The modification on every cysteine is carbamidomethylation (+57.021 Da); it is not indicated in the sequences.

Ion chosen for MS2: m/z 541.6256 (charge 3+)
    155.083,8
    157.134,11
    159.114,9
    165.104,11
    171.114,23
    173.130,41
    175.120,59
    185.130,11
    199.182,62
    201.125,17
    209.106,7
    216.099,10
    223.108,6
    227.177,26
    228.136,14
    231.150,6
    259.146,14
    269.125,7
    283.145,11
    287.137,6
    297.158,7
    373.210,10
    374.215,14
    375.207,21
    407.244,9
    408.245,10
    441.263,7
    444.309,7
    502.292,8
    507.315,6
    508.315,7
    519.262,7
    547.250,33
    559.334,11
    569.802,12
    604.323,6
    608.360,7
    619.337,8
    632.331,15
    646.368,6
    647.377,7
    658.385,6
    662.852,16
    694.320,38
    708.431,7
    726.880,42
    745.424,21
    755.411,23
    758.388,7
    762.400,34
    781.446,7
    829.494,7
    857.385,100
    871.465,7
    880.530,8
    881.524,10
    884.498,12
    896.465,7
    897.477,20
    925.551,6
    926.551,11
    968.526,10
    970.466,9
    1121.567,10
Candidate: VAGASVSYLTDDLRR, 0.99
Precursor mass error: +7.7 ppm
Matched intensity: 27%
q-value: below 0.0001
Observed mass: 1621.855 Da
Assigned peaks: 171.114 b2 | 175.120 y1 | 216.099 GAS internal | 228.136 b3 | 287.137 AGAS internal | 444.309 y3 | 559.334 y4 | 569.802 y9 2+ | 619.337 y10 2+ | 662.852 y11 2+ | 726.880 y13 2+ | 758.388 y6-NH3 | 762.400 y14 2+ | 871.465 y7-NH3 | 1121.567 y9-NH3

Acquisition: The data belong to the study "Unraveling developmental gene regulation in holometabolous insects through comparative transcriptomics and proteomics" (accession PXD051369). The sample was taken from Bombyx mori. Sample details: material: whole animal; time: egg, freshly laid (white); stage: egg. Proteins were digested with trypsin. MS2 spectra: HCD, acquired on Orbitrap Exploris 480.